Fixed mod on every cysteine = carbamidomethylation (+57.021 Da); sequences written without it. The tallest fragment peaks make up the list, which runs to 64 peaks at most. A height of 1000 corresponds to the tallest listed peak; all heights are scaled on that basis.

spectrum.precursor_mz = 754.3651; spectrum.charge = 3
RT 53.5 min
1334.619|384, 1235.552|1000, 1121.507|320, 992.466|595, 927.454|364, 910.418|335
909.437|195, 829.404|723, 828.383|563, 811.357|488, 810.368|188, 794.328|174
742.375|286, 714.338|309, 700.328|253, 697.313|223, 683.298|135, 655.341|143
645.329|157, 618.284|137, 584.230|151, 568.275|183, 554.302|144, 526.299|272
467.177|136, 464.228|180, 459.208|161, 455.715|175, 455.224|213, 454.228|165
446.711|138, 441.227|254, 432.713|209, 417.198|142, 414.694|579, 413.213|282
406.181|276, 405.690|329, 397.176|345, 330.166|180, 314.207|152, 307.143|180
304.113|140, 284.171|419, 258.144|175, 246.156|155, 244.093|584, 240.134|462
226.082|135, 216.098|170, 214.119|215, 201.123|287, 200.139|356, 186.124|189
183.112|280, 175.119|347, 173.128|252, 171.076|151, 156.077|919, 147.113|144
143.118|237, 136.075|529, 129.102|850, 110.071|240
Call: QVKDNENVVNEYSSELEKH (0.99)
PTMs: none; Precursor mass error: +5.6 ppm; Matched intensity: 74%; Bond coverage: 13 of 18; From protein: Fibrinogen beta chain (FGB, P02675); Neutral mass: 2260.073 Da
Fragment annotation: 110.071 [H immonium] | 136.075 [Y immonium] | 156.077 [y1] | 186.124 [internal-NV-CO] | 200.139 [a2] | 214.119 [internal-NV] | 216.098 [internal-NE-CO] | 226.082 [internal-NE-H2O] | 240.134 [internal-EK-H2O] | 244.093 [internal-NE] | 258.144 [internal-EK] | 284.171 [y2] | 304.113 [internal-SSE] | 330.166 [internal-SEL] | 405.690 [b7-H2O²⁺] | 406.181 [b7-NH3²⁺] | 413.213 [y3] | 414.694 [b7²⁺] | 417.198 [internal-SSEL] | 454.228 [b4-NH3] | 455.224 [b8-H2O²⁺] | 455.715 [b8-NH3²⁺] | 459.208 [internal-SELE] | 464.228 [b8²⁺] | 467.177 [internal-EYSS] | 526.299 [y4] | 568.275 [b5-NH3] | 618.284 [y10²⁺] | 655.341 [y5] | 697.313 [b6-NH3] | 714.338 [b6] | 742.375 [y6] | 810.368 [b7-H2O] | 811.357 [b7-NH3] | 828.383 [b7] | 829.404 [y7] | 909.437 [b8-H2O] | 910.418 [b8-NH3] | 927.454 [b8] | 992.466 [y8] | 1121.507 [y9] | 1235.552 [y10] | 1334.619 [y11]

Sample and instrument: The biological material was derived from Homo sapiens. Experimental condition: clinical group: histologically normal; time: adult; material: gallbladder; extract: basic reversed-phase peptide fractionation; method: basic reversed-phase fractionation, LTQ Orbitrap Elite; fraction: 17. Fragmented using HCD.